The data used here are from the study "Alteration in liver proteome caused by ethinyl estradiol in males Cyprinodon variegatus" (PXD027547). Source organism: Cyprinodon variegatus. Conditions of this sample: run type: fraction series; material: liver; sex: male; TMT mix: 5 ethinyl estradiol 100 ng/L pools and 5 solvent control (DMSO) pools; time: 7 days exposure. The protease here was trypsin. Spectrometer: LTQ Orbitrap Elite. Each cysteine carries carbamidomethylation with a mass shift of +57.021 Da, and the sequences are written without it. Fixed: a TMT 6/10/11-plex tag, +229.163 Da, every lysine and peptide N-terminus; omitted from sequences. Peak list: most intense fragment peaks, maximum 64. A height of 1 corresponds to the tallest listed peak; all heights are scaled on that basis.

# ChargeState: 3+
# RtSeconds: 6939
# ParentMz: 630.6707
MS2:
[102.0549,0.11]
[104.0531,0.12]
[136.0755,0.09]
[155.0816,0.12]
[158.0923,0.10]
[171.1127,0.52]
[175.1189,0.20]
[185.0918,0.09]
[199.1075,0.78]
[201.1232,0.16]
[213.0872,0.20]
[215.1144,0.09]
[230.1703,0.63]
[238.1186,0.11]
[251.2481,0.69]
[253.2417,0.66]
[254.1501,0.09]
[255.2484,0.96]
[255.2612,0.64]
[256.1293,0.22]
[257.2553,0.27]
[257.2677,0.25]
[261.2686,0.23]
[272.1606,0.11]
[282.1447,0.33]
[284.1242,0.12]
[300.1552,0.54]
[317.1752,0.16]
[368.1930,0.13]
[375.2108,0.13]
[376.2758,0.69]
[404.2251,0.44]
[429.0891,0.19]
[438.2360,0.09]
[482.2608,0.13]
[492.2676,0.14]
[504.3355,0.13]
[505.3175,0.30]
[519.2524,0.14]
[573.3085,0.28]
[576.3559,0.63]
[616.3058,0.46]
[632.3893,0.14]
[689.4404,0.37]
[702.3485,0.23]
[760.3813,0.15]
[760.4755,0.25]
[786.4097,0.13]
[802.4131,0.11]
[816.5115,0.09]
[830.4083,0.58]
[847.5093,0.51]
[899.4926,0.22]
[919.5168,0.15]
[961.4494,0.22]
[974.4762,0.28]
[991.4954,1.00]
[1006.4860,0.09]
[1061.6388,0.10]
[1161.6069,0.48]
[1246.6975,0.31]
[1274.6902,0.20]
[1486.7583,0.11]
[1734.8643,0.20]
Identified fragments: 102.0549 = immonium E, 158.0923 = y1-NH3, 175.1189 = y1, 215.1144 = y2-NH3, 230.1703 = tag ion, 284.1242 = int PDA, 404.2251 = y4, 492.2676 = b2, 519.2524 = y5, 616.3058 = y6, 760.3813 = b4-NH3, 786.4097 = y8, 899.4926 = y9, 974.4762 = b6-NH3, 991.4954 = b6, 1161.6069 = b8, 1246.6975 = a9, 1274.6902 = b9, 1486.7583 = b11
First choice: FDREVDIGIPDATGR, 0.99
Monoisotopic mass: 1888.9846 Da; Share of listed intensity explained: 29%; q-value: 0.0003